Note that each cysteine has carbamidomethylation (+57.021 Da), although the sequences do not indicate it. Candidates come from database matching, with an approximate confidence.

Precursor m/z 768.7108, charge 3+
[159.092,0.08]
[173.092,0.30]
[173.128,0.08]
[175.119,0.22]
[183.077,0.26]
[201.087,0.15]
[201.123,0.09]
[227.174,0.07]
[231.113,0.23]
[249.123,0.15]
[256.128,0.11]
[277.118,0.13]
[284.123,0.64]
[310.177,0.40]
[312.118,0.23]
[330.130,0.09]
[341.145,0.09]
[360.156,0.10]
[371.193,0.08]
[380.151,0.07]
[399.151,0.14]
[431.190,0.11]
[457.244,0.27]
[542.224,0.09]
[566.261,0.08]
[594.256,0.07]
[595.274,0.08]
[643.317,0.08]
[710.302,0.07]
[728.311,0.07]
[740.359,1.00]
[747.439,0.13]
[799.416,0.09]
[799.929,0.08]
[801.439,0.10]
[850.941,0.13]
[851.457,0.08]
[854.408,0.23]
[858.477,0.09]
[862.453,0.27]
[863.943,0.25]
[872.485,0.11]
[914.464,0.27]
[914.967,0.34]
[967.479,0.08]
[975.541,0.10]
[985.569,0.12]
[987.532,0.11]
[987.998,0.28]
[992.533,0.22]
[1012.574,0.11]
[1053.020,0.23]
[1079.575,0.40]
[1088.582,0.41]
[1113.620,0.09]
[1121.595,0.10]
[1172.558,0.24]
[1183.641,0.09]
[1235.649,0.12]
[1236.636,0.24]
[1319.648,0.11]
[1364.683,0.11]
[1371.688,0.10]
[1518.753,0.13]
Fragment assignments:
mz,ion
740.36,y6
284.12,internal PGE
310.18,y2
914.97,y15^2+ iso1
173.09,a2
988.00,y16^2+
457.24,y3
914.46,y15^2+
183.08,b2-H2O
863.94,y14^2+
1172.56,b10-H2O
854.41,y7
312.12,b3-H2O
201.09,b2
431.19,internal PGEF
330.13,b3
799.42,y13^2+
967.48,y8
643.32,y5
594.26,internal PGEFY
Rank 1: EAEFTELVRDFLNPGEFYK
Match probability: 99%
Molecular formula: C107H154N24O33; Precursor mass error: -0.2 ppm; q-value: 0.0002; Residues whose order the peaks leave open: E1-A2, L7-F11, G15-E16, Y18-K19

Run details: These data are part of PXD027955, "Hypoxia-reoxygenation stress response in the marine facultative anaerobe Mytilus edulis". The sample was sourced from Mytilus edulis. Sample details: material: digestive gland mitochondria; extract: phosphoprotein enrichment; treatment: hypoxia-reoxygenation (10 min anoxia, 15 min reoxygenation). The sample was digested using trypsin. Instrument of acquisition: Q Exactive.